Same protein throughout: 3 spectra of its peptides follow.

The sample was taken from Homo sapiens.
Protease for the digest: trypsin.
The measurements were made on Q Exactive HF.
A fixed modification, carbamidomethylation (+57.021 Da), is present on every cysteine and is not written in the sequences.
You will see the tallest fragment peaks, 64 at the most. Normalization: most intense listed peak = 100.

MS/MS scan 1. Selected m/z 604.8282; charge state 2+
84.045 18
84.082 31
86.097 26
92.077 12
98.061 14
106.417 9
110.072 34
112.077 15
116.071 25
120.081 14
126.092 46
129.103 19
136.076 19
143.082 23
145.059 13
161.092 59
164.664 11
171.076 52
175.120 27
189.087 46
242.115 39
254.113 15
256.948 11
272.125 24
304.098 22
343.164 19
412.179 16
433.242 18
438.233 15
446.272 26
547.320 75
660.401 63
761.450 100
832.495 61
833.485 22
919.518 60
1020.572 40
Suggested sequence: TSTSATLTGLTR
Confidence: very strong, 99%
Interpreted peaks: immonium L/I (86.097), a2+ (161.092), b2-H2O+ (171.076), y1+ (175.120), b2+ (189.087), b3-H2O+ (272.125), y4+ (446.272), y5+ (547.320), y6+ (660.401), y7+ (761.450), y8+ (832.495), y9+ (919.518), y10+ (1020.572)

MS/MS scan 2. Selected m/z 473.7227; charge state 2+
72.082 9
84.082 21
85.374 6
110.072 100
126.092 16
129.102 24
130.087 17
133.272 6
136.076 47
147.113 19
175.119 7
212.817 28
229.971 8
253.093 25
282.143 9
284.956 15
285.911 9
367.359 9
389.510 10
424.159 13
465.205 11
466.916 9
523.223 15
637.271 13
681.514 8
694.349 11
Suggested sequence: HDNGVNYK
Confidence: very strong, 98%
Interpreted peaks: immonium V (72.082), immonium K-NH3 (84.082), immonium H (110.072), y1-H2O+ (129.102), y1-NH3+ (130.087), immonium Y (136.076), y1+ (147.113), b2+ (253.093), y5-NH3++ (282.143), b4+ (424.159), precursor-NH3++ (465.205), b5+ (523.223), b6+ (637.271), y6+ (694.349)

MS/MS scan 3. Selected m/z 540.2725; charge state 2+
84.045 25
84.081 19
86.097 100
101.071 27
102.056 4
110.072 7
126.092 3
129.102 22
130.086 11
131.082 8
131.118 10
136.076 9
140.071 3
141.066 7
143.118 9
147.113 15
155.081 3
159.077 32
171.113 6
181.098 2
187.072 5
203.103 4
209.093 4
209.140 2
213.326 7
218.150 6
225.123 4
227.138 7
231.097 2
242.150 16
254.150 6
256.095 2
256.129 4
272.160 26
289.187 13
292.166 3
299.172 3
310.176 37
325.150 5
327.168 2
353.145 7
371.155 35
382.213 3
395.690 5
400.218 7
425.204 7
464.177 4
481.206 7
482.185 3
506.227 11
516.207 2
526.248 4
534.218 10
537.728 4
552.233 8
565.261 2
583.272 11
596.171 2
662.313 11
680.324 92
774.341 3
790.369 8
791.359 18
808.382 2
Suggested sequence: TGLQPGTDYK
Confidence: very strong, 99%
Interpreted peaks: immonium Q-NH3 (84.045), immonium K-NH3 (84.081), immonium L/I (86.097), immonium Q (101.071), y1-H2O+ (129.102), y1-NH3+ (130.086), a2+ (131.082), immonium Y (136.076), b2-H2O+ (141.066), internal GL-CO (143.118), y1+ (147.113), internal PG (155.081), b2+ (159.077), internal GL (171.113), internal LQ (242.150), b3-H2O+ (254.150), internal PGT (256.129), b3+ (272.160), y2-H2O+ (292.166), internal GLQ (299.172), y2+ (310.176), internal PGTD (371.155), y7-H2O++ (395.690), b4+ (400.218), y3+ (425.204), y4+ (526.248), internal PGTDY (534.218), y5-H2O+ (565.261), y5+ (583.272), y6-H2O+ (662.313), y6+ (680.324), y7-H2O+ (790.369), y7-NH3+ (791.359), y7+ (808.382)

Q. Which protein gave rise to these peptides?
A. Fibronectin (FN1, P02751).